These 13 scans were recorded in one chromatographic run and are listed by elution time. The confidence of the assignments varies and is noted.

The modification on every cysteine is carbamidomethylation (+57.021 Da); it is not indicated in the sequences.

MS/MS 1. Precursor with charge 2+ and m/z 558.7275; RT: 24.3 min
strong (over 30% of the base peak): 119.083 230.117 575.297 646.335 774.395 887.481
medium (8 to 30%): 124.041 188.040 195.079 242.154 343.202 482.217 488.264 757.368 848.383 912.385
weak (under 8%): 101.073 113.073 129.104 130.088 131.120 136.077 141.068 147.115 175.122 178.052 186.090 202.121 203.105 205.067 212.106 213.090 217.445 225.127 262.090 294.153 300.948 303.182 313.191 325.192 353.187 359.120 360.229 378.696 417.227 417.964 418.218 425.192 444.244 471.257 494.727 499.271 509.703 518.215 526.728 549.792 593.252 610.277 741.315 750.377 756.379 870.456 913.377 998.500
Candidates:
1. GM[Oxidation]GNMQGMM[Oxidation]K, 85%
2. GM[Oxidation]GNMQGM[Oxidation]MK, 5%
Too few site-determining ions to place the modification firmly.
Assigned peaks (first sequence): {"imm(Q)": 101.073, "y1-H2O": 129.104, "y1-NH3": 130.088, "b2-CH4SO": 141.068, "y1": 147.115, "b2": 205.067, "b3": 262.090, "y2": 294.153, "y4-CH4SO": 418.218, "y3": 425.192, "y4": 482.217, "parent-CH4SO^2": 526.728, "y5-NH3": 593.252, "y5": 610.277, "y6": 741.315, "y8-CH4SO": 848.383, "y8": 912.385}

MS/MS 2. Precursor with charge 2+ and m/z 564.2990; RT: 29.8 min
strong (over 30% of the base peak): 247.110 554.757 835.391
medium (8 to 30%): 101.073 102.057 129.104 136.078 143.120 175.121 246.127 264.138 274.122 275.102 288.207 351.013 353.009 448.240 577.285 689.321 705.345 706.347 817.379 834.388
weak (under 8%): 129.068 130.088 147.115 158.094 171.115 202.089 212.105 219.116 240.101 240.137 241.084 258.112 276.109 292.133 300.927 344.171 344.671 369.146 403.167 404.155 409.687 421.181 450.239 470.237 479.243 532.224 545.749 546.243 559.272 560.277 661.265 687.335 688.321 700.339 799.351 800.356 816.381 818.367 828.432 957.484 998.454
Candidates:
1. AVEKFDYQK, 90%
Assigned peaks: {"imm(Q)": 101.073, "imm(E)": 102.057, "y1-H2O": 129.104, "y1-NH3": 130.088, "imm(Y)": 136.078, "a2": 143.120, "y1": 147.115, "b2": 171.115, "y7-H2O^2": 470.237, "y7^2": 479.243, "y5": 700.339, "y6": 828.432, "y7": 957.484}

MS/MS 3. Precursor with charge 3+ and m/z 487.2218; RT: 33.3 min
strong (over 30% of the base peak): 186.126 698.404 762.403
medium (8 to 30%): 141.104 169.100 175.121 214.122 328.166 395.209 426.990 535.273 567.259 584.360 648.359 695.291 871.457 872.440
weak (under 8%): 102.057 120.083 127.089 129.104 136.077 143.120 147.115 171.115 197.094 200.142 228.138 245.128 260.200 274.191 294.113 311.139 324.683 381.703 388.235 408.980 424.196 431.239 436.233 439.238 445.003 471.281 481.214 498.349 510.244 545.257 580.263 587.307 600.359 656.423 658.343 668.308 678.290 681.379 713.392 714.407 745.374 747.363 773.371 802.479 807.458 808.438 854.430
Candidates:
1. MRYEDPTGDYGR, 90%
Assigned peaks: {"imm(E)": 102.057, "imm(Y)": 136.077, "y1": 175.121, "y3": 395.209, "parent-H2O^3": 481.214, "y5": 567.259, "b4": 580.263, "y6": 668.308, "b5": 695.291}

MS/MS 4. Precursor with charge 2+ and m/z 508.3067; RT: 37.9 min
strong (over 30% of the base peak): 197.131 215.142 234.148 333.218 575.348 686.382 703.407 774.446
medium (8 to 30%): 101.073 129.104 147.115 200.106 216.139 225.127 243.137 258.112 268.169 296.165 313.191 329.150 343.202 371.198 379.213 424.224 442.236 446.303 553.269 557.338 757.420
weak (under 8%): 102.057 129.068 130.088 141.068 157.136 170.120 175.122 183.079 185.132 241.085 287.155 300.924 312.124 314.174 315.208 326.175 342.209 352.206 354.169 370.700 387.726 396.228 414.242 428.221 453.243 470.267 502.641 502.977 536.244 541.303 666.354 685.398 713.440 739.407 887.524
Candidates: no peptide assigned

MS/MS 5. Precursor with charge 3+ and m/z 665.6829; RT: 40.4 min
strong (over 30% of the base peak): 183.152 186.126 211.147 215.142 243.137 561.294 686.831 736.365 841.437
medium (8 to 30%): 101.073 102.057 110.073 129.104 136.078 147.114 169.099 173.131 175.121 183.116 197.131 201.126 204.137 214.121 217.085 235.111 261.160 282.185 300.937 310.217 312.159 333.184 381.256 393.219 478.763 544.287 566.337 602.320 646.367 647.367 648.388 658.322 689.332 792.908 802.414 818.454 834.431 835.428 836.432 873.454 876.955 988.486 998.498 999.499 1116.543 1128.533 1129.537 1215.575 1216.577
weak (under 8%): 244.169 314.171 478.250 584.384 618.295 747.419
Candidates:
1. EIAPLVGGGGGGRPDMAQAGGK, 90%
Assigned peaks: {"imm(Q)": 101.073, "a1": 102.057, "y1-H2O": 129.104, "y1": 147.114, "y2-H2O": 186.126, "y2": 204.137, "internal-VGG": 214.121, "a2": 215.142, "b2": 243.137, "y3": 261.160, "internal-IAP": 282.185, "internal-PLV": 310.217, "b3": 314.171, "internal-APLV": 381.256, "b4-H2O": 393.219, "y19^3": 561.294, "y15^2": 658.322, "y16^2": 686.831, "y17^2": 736.365, "y18^2": 792.908, "y19^2": 841.437, "y20^2": 876.955}

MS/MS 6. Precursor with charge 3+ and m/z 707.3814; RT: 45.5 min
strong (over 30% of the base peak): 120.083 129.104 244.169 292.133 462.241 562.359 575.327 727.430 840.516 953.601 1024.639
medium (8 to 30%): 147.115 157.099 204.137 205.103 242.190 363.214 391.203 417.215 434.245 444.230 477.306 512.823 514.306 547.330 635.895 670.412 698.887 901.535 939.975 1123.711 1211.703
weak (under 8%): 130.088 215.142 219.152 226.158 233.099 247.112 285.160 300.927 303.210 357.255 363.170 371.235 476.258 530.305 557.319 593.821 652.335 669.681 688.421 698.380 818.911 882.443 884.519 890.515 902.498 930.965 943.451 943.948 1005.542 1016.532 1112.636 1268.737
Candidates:
1. LKEINKMEEDGTFEVLPK, 90%
Assigned peaks: {"imm(F)": 120.083, "y1-H2O": 129.104, "y1-NH3": 130.088, "y1": 147.115, "y2-H2O": 226.158, "b2": 242.190, "y2": 244.169, "y3": 357.255, "b3": 371.235, "y17^3": 669.681, "y14^2": 818.911, "b15^2": 882.443, "y8": 890.515, "y16-H2O^2": 930.965, "y16^2": 939.975, "y9": 1005.542}

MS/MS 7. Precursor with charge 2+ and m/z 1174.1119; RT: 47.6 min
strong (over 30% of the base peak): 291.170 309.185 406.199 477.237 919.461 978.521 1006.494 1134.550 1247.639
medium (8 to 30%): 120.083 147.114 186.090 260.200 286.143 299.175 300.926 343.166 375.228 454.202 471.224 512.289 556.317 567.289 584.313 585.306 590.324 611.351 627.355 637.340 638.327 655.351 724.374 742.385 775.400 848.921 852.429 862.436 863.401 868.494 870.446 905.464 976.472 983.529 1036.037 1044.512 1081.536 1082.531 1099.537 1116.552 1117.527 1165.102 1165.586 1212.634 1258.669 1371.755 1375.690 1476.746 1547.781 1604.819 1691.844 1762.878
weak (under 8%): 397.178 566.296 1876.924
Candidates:
1. LYDPTSGEIIFQDKEVHDIK, 99%
Assigned peaks: {"imm(F)": 120.083, "y1": 147.114, "y2": 260.200, "internal-PTS": 286.143, "internal-PTSG": 343.166, "y3": 375.228, "b4-H2O": 471.224, "y4": 512.289, "y5": 611.351, "y7": 868.494, "b9": 976.472, "y17^2": 978.521, "y8": 983.529, "y18^2": 1036.037, "b18^2": 1044.512, "parent-H2O^2": 1165.102, "parent-NH3^2": 1165.586, "y10": 1258.669, "y11": 1371.755}

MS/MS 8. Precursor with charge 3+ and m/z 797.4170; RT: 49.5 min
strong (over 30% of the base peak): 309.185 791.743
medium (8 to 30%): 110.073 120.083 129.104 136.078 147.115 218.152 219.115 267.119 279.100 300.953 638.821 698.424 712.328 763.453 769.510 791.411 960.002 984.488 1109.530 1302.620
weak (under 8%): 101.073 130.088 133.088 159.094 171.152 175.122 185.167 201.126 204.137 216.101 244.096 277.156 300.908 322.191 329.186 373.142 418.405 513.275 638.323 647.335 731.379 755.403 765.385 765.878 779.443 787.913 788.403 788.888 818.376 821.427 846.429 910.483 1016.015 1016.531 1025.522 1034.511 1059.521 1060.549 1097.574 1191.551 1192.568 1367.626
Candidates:
1. QDEVVKEALGSHIYNNFVEAK, 99%
Assigned peaks: {"a1": 101.073, "imm(H)": 110.073, "imm(F)": 120.083, "y1-H2O": 129.104, "y1-NH3": 130.088, "imm(Y)": 136.078, "y1": 147.115, "y2-NH3": 201.126, "a2": 216.101, "y2": 218.152, "b2": 244.096, "internal-IY": 277.156, "y3-H2O": 329.186, "b3": 373.142, "b12-H2O^2": 638.323, "b12-NH3^2": 638.821, "b12^2": 647.335, "parent-H2O^3": 791.411, "parent-NH3^3": 791.743, "y7": 821.427, "y15^2": 846.429, "y16^2": 910.483, "y17^2": 960.002, "y8": 984.488, "y9": 1097.574}

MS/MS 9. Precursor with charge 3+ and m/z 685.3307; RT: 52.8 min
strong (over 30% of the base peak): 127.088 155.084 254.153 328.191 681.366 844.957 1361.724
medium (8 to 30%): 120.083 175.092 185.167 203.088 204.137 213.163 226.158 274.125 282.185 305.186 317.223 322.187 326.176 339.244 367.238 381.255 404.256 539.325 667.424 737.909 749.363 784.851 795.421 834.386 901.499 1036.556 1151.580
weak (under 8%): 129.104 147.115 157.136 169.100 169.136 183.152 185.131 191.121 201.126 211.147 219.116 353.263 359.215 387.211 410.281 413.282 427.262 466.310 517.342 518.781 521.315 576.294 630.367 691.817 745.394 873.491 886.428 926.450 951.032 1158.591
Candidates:
1. AMAIVADAFYDHPSQDFR, 90%
Assigned peaks: {"imm(F)": 120.083, "a2": 175.092, "b2": 203.088, "y3^2": 219.116, "b3": 274.125, "a4": 359.215, "b4": 387.211, "y11^2": 691.817, "y6": 749.363, "y13^2": 784.851, "y14^2": 834.386, "y7": 886.428, "y16^2": 926.450}
Probably co-isolated: GPVIVDIPIDYKDNQALGK (3+), giving y1 147.115, b2 155.084, y2 204.137, b3 254.153, y3 317.223, b4 367.238, b5 466.310, y6 630.367, y7 745.394, y8 873.491, y9 1036.556, y10 1151.580, y12 1361.724

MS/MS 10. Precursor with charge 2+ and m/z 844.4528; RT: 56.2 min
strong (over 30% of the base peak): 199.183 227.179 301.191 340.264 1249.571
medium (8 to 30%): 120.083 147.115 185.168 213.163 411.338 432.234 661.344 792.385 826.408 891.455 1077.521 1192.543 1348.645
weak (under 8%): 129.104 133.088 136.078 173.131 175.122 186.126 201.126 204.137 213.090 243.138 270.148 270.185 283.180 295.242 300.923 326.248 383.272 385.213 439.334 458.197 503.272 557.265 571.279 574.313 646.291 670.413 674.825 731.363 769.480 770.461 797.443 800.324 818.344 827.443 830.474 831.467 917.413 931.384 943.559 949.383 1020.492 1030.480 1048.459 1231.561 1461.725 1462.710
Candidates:
1. LLLVGDGEVMSAAMPGK, 99%
Assigned peaks: {"y1-H2O": 129.104, "y1": 147.115, "internal-LV-CO": 185.168, "y2-H2O": 186.126, "a2": 199.183, "y2": 204.137, "internal-LV": 213.163, "b2": 227.179, "internal-LVG": 270.185, "y3-H2O": 283.180, "y3": 301.191, "internal-LLV": 326.248, "b3": 340.264, "internal-LLVG": 383.272, "internal-LVGD": 385.213, "a4": 411.338, "y4": 432.234, "b4": 439.334, "y5": 503.272, "y6": 574.313, "y7": 661.344, "y14^2": 674.825, "y15^2": 731.363, "y8": 792.385, "b8": 797.443, "y9": 891.455, "y10": 1020.492, "y11": 1077.521, "y12": 1192.543, "y13-H2O": 1231.561, "y13": 1249.571, "y14": 1348.645, "y15": 1461.725}

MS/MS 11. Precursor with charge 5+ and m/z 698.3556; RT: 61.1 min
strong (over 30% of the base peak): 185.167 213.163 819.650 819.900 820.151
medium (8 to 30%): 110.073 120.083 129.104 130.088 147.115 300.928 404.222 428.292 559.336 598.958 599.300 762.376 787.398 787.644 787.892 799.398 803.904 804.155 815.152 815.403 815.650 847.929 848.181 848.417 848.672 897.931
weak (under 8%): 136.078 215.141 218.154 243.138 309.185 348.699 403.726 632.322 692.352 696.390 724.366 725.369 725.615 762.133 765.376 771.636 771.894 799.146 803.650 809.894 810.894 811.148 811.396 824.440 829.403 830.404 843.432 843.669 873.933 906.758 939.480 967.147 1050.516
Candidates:
1. VLETFDQEKIDYIVHQMAM[Oxidation]AGLDQHMPLAK, 55%
2. VLETFDQEKIDYIVHQM[Oxidation]AMAGLDQHMPLAK, 35%
Too few site-determining ions to place the modification firmly.
Assigned peaks (first sequence): {"imm(H)": 110.073, "imm(F)": 120.083, "y1-H2O": 129.104, "y1-NH3": 130.088, "imm(Y)": 136.078, "y1": 147.115, "a2": 185.167, "b2": 213.163, "y2": 218.154, "y6^2": 348.699, "y7-NH3^2": 404.222, "y4": 428.292, "y5": 559.336, "y16^3": 598.958, "y6": 696.390, "y20^3": 762.376, "y14^2": 765.376, "b7-H2O": 815.403, "y15^2": 829.403, "y16^2": 897.931, "y8": 939.480}

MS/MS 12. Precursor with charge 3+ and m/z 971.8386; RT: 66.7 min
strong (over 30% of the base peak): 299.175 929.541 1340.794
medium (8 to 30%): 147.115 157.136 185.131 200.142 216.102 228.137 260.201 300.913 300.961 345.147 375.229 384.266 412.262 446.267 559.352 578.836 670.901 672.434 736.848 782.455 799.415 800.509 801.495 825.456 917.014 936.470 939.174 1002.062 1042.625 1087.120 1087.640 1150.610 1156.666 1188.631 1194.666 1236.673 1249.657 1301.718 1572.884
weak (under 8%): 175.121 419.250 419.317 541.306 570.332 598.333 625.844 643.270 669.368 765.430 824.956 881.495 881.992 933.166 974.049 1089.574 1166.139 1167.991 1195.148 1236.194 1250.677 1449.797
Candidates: no confident match

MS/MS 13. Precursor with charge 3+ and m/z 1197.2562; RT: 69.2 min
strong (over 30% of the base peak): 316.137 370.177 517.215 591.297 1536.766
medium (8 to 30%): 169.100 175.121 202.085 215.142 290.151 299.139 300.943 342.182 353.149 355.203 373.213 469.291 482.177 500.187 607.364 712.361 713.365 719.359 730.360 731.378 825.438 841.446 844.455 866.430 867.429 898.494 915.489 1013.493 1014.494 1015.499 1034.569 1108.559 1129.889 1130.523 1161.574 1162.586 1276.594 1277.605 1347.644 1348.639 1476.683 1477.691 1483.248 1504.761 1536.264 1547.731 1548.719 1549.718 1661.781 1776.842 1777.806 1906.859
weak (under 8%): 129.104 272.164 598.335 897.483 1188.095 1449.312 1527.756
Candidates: no confident match

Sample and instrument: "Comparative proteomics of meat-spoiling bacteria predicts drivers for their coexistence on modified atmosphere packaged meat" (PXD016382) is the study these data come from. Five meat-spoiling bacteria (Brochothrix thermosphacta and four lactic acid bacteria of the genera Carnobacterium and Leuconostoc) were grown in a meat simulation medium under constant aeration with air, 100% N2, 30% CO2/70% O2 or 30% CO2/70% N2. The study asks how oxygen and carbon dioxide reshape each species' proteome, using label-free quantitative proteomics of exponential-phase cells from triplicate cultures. Recorded for this sample: material: bacterial cells; medium: meat simulation medium; time: exponential growth phase. The digestion used trypsin. Note that the data were acquired on Q Exactive HF-X with HCD fragmentation.